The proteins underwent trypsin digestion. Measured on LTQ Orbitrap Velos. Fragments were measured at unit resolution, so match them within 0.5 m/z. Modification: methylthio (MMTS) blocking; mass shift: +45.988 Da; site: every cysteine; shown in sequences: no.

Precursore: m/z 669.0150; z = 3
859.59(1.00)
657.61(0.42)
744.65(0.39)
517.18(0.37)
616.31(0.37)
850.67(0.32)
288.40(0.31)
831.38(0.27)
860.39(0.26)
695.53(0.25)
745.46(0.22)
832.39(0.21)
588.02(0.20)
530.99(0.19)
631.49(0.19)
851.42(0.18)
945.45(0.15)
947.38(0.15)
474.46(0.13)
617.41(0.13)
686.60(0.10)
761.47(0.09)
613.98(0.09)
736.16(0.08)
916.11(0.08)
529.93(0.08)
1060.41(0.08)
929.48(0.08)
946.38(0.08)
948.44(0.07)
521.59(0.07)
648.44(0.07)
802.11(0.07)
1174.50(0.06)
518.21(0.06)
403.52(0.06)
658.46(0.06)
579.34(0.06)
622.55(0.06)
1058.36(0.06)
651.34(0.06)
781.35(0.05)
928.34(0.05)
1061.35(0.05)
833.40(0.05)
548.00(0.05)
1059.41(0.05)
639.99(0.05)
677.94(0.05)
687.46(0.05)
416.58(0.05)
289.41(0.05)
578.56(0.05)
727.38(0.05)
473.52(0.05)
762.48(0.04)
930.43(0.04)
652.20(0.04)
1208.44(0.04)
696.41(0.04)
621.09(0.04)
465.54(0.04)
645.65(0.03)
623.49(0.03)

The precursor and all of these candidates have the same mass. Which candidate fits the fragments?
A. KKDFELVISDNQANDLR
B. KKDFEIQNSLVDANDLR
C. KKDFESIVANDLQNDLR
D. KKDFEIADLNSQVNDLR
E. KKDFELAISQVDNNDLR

D
Matched ions (b and y): 17 for A, 12 for B, 14 for C, 26 for D and 18 for E.

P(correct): 0.99
Ion assignments: 288.40 y2, 474.46 b8++, 517.18 y4, 518.21 y4 isotope, 529.93 y9++, 530.99 b9++, 588.02 b10++, 613.98 y11-H2O++, 616.31 y5, 617.41 y5 isotope, 631.49 b11++, 648.44 b5, 686.60 b12-H2O++, 695.53 b12++, 727.38 y6-NH3, 761.47 b6, 762.48 b6 isotope, 802.11 b14++, 831.38 y7, 850.67 b15-H2O++, 859.59 b15++, 916.11 b16++, 929.48 b8-H2O, 930.43 b8-H2O isotope, 945.45 y8, 946.38 y8 isotope, 947.38 b8, 948.44 b8 isotope, 1060.41 b9, 1061.35 b9 isotope, 1174.50 b10